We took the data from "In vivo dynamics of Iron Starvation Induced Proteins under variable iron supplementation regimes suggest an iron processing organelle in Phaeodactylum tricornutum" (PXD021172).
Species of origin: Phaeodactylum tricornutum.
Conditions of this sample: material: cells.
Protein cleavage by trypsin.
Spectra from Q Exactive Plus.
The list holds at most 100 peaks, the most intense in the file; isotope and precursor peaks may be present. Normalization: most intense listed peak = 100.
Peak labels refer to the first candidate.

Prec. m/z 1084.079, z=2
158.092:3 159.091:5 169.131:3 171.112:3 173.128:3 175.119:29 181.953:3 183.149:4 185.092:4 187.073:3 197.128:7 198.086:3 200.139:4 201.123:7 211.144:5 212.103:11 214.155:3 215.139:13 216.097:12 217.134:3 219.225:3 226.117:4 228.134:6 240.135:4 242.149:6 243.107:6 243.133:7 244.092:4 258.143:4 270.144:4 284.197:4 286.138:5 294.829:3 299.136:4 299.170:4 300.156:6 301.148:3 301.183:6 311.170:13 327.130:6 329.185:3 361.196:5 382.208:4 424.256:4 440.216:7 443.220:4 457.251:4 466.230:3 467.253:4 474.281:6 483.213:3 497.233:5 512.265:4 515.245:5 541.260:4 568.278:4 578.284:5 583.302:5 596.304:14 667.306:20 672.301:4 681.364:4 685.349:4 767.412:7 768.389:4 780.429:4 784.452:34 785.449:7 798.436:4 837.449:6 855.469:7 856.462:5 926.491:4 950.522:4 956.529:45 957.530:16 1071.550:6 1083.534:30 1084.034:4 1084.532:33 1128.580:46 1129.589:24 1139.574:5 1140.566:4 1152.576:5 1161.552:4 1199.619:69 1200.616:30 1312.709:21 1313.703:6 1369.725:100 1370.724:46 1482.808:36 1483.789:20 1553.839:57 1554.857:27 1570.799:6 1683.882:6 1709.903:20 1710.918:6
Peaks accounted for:
1369.725,y13
1199.619,y11
1553.839,y15
1128.580,y10
1370.724,y13 13C
956.529,y8
1482.808,y14
784.452,y6
1200.616,y11 13C
175.119,y1
1129.589,y10 13C
1312.709,y12
957.530,y8 13C
596.304,b7-H2O
215.139,int. TL
311.170,b4-H2O
216.097,b3
212.103,int. PN
243.133,int. LE
440.216,b5-H2O
785.449,y6 13C
197.128,int. TL-H2O
855.469,b10
767.412,y6-NH3
300.156,int. LEG
1071.550,y9
242.149,int. ALG
837.449,b10-H2O
474.281,y3
228.134,int. GVA
1313.703,y12 13C
497.233,b6-H2O
286.138,int. EGV
361.196,y2
159.091,imm. W
515.245,b6
950.522,b11-H2O
244.092,int. AGD
685.349,b8
798.436,b9
270.144,int. TAP
780.429,b9-H2O
284.197,int. VAL
299.170,int. GIAG
424.256,int. PNVL
382.208,int. APNV
457.251,y3-NH3
158.092,y1-NH3
187.073,int. EG
171.112,int. VA
198.086,b3-H2O
329.185,b4
Best hit: GGTLEGVALGIAGDTAPNVLWR
Estimated confidence: firm
Other contenders: none
Elemental formula: C96H155N27O30; Theoretical neutral mass: 2166.1433 Da; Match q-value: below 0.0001; Organism: Phaeodactylum tricornutum; Precursor neutral mass: 2166.143 Da